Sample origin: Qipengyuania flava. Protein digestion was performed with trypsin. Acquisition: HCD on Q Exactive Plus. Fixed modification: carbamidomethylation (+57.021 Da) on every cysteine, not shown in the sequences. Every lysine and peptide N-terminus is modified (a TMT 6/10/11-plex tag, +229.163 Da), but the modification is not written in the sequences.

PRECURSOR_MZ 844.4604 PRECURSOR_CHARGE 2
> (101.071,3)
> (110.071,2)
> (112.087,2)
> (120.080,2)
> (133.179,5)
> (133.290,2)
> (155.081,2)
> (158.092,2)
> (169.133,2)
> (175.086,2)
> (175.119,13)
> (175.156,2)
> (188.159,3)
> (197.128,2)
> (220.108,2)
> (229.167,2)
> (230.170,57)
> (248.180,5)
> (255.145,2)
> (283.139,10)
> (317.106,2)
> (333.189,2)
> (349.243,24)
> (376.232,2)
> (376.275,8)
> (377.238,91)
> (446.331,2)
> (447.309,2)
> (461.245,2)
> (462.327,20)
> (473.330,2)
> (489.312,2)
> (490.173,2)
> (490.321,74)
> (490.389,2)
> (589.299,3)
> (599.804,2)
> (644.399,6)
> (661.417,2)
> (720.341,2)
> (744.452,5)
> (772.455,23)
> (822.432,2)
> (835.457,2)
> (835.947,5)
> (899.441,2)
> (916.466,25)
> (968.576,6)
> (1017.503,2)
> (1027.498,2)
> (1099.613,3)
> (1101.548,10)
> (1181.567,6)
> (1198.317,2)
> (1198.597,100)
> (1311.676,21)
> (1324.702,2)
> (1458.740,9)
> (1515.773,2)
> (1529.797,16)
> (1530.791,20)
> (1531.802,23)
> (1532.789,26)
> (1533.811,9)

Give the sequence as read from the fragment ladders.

The 2+ precursor at m/z 844.4604 corresponds to a neutral mass of 1686.906 Da.

y ions in order from the C-terminus, measured from water plus a proton (19.018):
y1 175.119: +156.101 = R
y3 333.189: +158.070 = a gap that may be A + S, or G + T (this step gives no order)
y4 461.245: +128.056 = Q
y5 589.299: +128.054 = Q
y6 720.341: +131.042 = M
y8 916.466: +196.125 = a gap that may be P + V (this step gives no order)
y10 1101.548: +185.082 = a gap that may be A + N, or G + Q (this step gives no order)
y11 1198.597: +97.049 = P
y12 1311.676: +113.079 = L/I
Gap from the last y ion to MH+: 376.24 = F with the terminal +229.16

b series read N-terminus first; origin at a proton (1.007):
b1 377.238: +376.231 = F with the terminal +229.16
b2 490.321: +113.083 = L/I
b4 644.399: +154.078 = a gap that may be G + P (this step gives no order)
b5 772.455: +128.056 = Q
b7 968.576: +196.121 = a gap that may be P + V (this step gives no order)
b8 1099.613: +131.037 = M

Between the cleavages of b 644.399 and y 1101.548, by the precursor mass: 57.03 = G

The steps fix FLPGQ<gap 196.121>MQQ<gap 158.070>R, where a mass stands for residues that they leave open. L stands for leucine or isoleucine, which have the same mass.

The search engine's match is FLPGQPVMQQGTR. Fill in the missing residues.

196.121 = PV (calculated 196.121)
158.070 = GT (calculated 158.069)
Its calculated mass is 1686.908 Da, and the precursor gives 1686.906.

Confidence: 0.99
Annotated peaks: {"imm Q": 101.071, "imm R-NH3": 112.087, "imm F": 120.080, "int(PG)": 155.081, "y1-NH3": 158.092, "int(PV-CO)": 169.133, "y1": 175.119, "int(PV)": 197.128, "whole tag": 230.170, "int(PGQ)": 283.139, "y3": 333.189, "a1": 349.243, "b1": 377.238, "y4": 461.245, "a2": 462.327, "b2": 490.321, "y5": 589.299, "y11 2+": 599.804, "b4": 644.399, "y6": 720.341, "b5": 772.455, "prec-H2O 2+": 835.457, "prec-NH3 2+": 835.947, "y8-NH3": 899.441, "y8": 916.466, "b7": 968.576, "y9-NH3": 1027.498, "b8": 1099.613, "y10": 1101.548, "y11-NH3": 1181.567, "y11": 1198.597, "y12": 1311.676}